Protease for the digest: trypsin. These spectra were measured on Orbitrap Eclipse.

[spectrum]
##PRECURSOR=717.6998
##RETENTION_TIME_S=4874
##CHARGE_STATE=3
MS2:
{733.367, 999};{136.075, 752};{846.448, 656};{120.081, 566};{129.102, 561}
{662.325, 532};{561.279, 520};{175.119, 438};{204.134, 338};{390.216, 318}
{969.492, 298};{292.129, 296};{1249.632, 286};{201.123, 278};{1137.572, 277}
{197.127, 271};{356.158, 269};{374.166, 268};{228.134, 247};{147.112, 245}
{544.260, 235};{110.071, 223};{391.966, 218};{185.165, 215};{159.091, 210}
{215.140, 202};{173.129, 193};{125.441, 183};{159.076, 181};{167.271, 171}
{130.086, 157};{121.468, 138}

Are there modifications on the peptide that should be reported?
Negative.

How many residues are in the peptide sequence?
Length: 20 residues.

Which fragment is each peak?
- 147.112: y(1)
- 204.134: y(2)
- 390.216: y(3)
- 561.279: y(5)
- 662.325: y(6)
- 733.367: y(7)
- 846.448: y(8)
- 1137.572: y(10)
- 159.076: b(2)
- 374.166: b(4)
- 129.102: y(1)-18
- 130.086: y(1)-17
- 544.260: y(5)-17
- 356.158: b(4)-18
- 197.127: internal IT-18
- 215.140: internal IT
- 292.129: internal QY
- 136.075: immonium Y
- 159.091: immonium W

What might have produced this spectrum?
SASQITQGLQYQIATGNWGK (almost certain, 99%)